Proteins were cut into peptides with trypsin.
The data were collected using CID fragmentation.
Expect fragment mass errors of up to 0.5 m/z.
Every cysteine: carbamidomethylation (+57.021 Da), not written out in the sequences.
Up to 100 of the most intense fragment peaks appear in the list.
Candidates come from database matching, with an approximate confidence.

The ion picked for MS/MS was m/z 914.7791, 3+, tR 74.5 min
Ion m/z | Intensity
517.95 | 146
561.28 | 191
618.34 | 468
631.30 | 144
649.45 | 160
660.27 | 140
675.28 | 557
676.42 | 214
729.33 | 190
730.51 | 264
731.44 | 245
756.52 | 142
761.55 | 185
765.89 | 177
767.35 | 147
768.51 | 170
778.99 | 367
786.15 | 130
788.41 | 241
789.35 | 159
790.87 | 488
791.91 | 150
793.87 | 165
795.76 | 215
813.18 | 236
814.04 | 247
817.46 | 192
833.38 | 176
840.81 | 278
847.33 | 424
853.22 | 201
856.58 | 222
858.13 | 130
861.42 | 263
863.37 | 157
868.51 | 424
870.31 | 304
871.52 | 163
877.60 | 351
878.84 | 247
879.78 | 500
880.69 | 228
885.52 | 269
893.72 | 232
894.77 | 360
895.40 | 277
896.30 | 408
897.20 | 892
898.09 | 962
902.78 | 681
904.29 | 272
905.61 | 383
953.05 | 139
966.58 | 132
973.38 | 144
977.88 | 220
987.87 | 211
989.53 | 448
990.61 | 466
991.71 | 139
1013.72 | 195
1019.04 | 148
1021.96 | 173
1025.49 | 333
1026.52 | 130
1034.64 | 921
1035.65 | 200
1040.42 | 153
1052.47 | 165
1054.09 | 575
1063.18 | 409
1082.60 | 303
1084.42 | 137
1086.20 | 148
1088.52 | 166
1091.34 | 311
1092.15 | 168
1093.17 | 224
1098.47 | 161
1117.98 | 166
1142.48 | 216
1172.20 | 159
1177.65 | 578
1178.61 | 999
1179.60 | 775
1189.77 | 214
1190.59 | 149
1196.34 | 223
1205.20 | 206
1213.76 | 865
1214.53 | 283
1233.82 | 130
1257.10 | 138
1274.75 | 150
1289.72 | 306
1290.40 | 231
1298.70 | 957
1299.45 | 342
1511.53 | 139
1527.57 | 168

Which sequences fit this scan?
DNSLKPEDYEGGTFTVSNLGGPFGIK
Probability: 99%

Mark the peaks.
y5 (561.28), y6 (618.34), y7 (675.28), y8 (788.41), y10 (989.53), y11 (1088.52), y12 (1189.77), y21^2 (1093.17), y24^2 (1257.10), b16^2 (877.60), b18^2 (977.88), b19^2 (1034.64), b20^2 (1063.18), b21^2 (1091.34), b25^2 (1298.70), b7-17 or y16-18^2 (767.35), y23^2 or b23^2 (1213.76), y7+i (676.42), y8+i (789.35), y12+i (1190.59)